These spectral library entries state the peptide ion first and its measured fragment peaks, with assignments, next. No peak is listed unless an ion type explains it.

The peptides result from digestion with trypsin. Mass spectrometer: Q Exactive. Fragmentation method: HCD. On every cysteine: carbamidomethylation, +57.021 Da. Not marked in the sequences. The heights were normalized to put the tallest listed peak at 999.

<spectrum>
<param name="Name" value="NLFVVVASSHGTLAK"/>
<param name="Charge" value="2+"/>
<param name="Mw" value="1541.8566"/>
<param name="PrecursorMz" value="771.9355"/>
<productMz>375.203 120.081 200.139 228.134 1069.597 970.529 129.103 871.458 1168.666 147.112 130.086 800.432 474.271 489.303 626.356 1315.743 201.123 240.135 219.150 247.144 258.145 573.342 346.212 171.149 713.391 358.178 218.150 199.145 357.190</productMz>
<intensity>999 772 759 496 494 387 373 338 300 194 180 177 172 150 111 111 103 103 101 97 85 81 80 73 73 68 66 64 57</intensity>
<label>"b(3)" "F immonium" "a(2)" "b(2)" "y(11)" "y(10)" "y(1)-H2O" "y(9)" "y(12)" "y(1)" "y(1)-NH3" "y(8)" "b(4)" "y(5)" "y(6)" "y(13)" "y(2)-NH3" "int(VAS-H2O)" "int(FV-CO)" "int(FV)" "int(VAS)" "b(5)" "int(FVV)" "int(VV-CO)" "y(7)" "b(3)-NH3" "y(2)" "int(VV)" "b(3)-H2O"</label>
</spectrum>
Conf.: 99%

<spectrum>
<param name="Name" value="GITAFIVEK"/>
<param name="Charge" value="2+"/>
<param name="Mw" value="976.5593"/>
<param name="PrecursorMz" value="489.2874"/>
<productMz>143.118 320.160 120.081 375.224 635.376 145.097 807.461 171.113 258.145 276.156 147.113 129.102 173.092 433.245 233.165 706.414 261.160 254.150 130.086 332.197 219.113 272.160 191.118 229.118 360.229 213.160 325.188 185.165 302.150 472.255 431.267 585.342 201.123 155.082 342.202 187.145 215.139 197.129</productMz>
<intensity>999 273 261 248 217 180 160 157 157 147 138 127 123 117 107 104 103 96 83 76 74 60 52 38 33 33 31 28 27 27 26 23 20 18 15 13 12 11</intensity>
<label>"a(2)" "int(TAF)" "F immonium" "y(3)" "y(5)" "int(TA-CO)" "y(7)" "b(2)" "y(2)-H2O" "y(2)" "y(1)" "y(1)-H2O" "int(TA)" "int(ITAF)" "int(FI-CO)" "y(6)" "int(FI)" "b(3)-H2O" "y(1)-NH3" "int(AFI)" "int(AF)" "b(3)" "int(AF-CO)" "int(VE)" "int(FIV)" "int(IV)" "b(4)-H2O" "int(IV-CO)" "int(TAF-H2O)" "b(5)-H2O" "int(AFIV)" "b(6)-H2O" "int(VE-CO)" "int(TA-H2O)" "int(IVE)" "int(IT-CO)" "int(IT)" "int(IT-H2O)"</label>
</spectrum>
Conf.: 99%

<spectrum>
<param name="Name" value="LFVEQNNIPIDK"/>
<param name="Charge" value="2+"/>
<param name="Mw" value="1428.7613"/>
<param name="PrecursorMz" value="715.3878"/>
<productMz>472.277 233.165 120.081 261.160 262.140 183.150 211.144 129.103 147.113 326.172 1070.548 1169.613 130.086 219.150 229.119 244.130 201.124 941.501 813.443 360.228 585.360 375.224 258.109 229.094 247.145 454.268 342.177</productMz>
<intensity>999 551 507 481 289 255 255 202 132 125 115 104 88 82 82 71 69 63 59 56 49 49 47 45 43 43 41</intensity>
<label>"y(4)" "a(2)" "F immonium" "b(2)" "y(2)" "int(IP-CO)" "int(IP)" "y(1)-H2O" "y(1)" "int(PID)" "y(9)" "y(10)" "y(1)-NH3" "int(FV-CO)" "int(VE)" "y(2)-H2O" "int(VE-CO)" "y(8)" "y(7)" "b(3)" "y(5)" "y(3)" "int(EQ)" "int(NN)" "int(FV)" "y(4)-H2O" "int(NNI)"</label>
</spectrum>
Conf.: 99%